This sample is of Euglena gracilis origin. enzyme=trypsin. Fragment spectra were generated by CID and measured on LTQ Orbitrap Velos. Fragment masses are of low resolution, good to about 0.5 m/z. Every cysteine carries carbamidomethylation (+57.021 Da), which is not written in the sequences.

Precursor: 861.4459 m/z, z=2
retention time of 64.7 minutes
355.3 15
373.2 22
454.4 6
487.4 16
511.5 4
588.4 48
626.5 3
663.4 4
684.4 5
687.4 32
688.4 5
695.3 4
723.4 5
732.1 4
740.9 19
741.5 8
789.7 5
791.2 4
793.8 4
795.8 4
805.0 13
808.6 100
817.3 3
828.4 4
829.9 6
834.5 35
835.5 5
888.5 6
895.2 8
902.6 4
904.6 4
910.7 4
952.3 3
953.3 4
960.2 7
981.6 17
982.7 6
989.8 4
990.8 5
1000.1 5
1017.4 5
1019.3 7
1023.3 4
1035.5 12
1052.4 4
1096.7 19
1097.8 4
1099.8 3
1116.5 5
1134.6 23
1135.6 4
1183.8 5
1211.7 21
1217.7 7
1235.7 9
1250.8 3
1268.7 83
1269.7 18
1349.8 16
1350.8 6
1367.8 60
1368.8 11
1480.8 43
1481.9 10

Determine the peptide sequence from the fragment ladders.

Precursor m/z = 861.4459, charge = 2+, neutral mass = 1720.877 Da.

y ladder as read from the C-terminus, with water plus a proton (19.018) as the base:
y(n) 373.2: +354.2 = a gap of unknown composition
y(n) 487.4: +114.2 = N
y(n) 588.4: +101.0 = T
y(n) 687.4: +99.0 = V
y(n) 834.5: +147.1 = F
y(n) 981.6: +147.1 = F
y(n) 1096.7: +115.1 = D
y(n) 1211.7: +115.0 = D
y(n) 1268.7: +57.0 = G
y(n) 1367.8: +99.1 = V
y(n) 1480.8: +113.0 = L/I
From the last y ion to the whole peptide (MH+): 241.1 = perhaps K/Q + L/I (order unknown)

We read the b series from the N-terminus, starting from a proton (1.007):
b(n) 355.3: +354.3 = a gap of unknown composition
b(n) 454.4: +99.1 = V
b(n) 511.5: +57.1 = G
b(n) 626.5: +115.0 = D
b(n) 741.5: +115.0 = D
b(n) 888.5: +147.0 = F
b(n) 1035.5: +147.0 = F
b(n) 1134.6: +99.1 = V
b(n) 1235.7: +101.1 = T
b(n) 1349.8: +114.1 = N
MH+ less water exceeds the last b ion by 354.1, corresponding to a gap of unknown composition

Together the steps give {241.1}LVGDDFFVTN{354.2}, with each open stretch written as its mass. I and L are not distinguished.

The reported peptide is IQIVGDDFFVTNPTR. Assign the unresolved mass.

Gap 241.1 -> IQ (241.143)
Gap 354.2 -> PTR (354.202)
The peptide's calculated mass is 1720.878 Da.

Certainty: 99%
Peak labels: b3 (355.3) | y3 (373.2) | b4 (454.4) | y4 (487.4) | b5 (511.5) | y5 (588.4) | b6 (626.5) | y12²⁺ (684.4) | y6 (687.4) | y6+i (688.4) | b7-H2O (723.4) | y13²⁺ (740.9) | b7 (741.5) | y14²⁺ (805.0) | y7 (834.5) | y7+i (835.5) | b8 (888.5) | y8 (981.6) | y8+i (982.7) | b9 (1035.5) | y9 (1096.7) | y9+i (1097.8) | b10 (1134.6) | b10+i (1135.6) | y10 (1211.7) | b11-H2O (1217.7) | b11 (1235.7) | y11 (1268.7) | y11+i (1269.7) | b12 (1349.8) | b12+i (1350.8) | y12 (1367.8) | y12+i (1368.8) | y13 (1480.8) | y13+i (1481.9)